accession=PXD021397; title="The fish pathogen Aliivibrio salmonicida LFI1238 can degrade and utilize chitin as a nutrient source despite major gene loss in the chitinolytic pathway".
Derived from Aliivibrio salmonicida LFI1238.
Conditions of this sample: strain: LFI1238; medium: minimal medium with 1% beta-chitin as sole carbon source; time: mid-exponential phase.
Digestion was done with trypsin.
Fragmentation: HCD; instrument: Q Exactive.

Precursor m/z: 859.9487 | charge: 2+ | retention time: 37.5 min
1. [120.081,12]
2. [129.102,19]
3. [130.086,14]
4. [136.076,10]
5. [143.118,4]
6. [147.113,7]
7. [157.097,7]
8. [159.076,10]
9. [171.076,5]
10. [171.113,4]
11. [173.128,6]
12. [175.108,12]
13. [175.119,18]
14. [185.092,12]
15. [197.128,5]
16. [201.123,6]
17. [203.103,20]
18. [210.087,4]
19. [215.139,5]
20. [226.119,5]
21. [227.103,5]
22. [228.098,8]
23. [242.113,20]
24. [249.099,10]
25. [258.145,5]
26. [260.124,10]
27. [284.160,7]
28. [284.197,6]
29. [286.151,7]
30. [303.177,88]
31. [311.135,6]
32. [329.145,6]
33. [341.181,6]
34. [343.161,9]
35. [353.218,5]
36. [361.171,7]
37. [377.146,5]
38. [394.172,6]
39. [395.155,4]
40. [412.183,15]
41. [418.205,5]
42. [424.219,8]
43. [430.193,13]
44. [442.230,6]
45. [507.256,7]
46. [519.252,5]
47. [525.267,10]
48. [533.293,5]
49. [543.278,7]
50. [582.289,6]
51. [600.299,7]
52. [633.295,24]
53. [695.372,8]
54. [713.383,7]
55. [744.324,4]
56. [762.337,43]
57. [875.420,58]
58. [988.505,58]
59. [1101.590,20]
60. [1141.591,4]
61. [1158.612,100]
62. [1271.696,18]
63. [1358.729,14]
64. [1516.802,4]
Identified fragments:
- y1 +R, 175.119
- y2 +Q, 303.177
- y3 +D, 418.205
- y4 +T, 519.252
- y5 +N, 633.295
- y6 +E, 762.337
- y7 +I, 875.420
- y8 +L, 988.505
- y9 +L, 1101.590
- y10 +G, 1158.612
- y11 +I, 1271.696
- y12 +S, 1358.729
- y14 +GT, 1516.802
- b2 +TT, 203.103
- b3 +G, 260.124
- b4 +T, 361.171
- y2-NH3, 286.151
- y6-H2O, 744.324
- y10-NH3, 1141.591
- b2-H2O, 185.092
- b3-H2O, 242.113
- b4-H2O, 343.161
- b5-H2O, 430.193
- b6-H2O, 543.278
- b7-H2O, 600.299
- b8-H2O, 713.383
- a2, 175.108
- int IG-CO, 143.118
- int TG, 159.076
- int IG, 171.113
- int SI-CO, 173.128
- int SI, 201.123
- int SIG, 258.145
- int IGL, 284.197
Putative peptide: TTGTSIGLLIENTDQR (99%)
PTMs: none
Error: -1.0 ppm
Explained intensity: 74%
Cleavages seen: 14 of 15
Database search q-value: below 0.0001
From protein: Chorismate synthase (aroC, B6EII3)
Taxon: Aliivibrio salmonicida
Observed mass: 1717.883 Da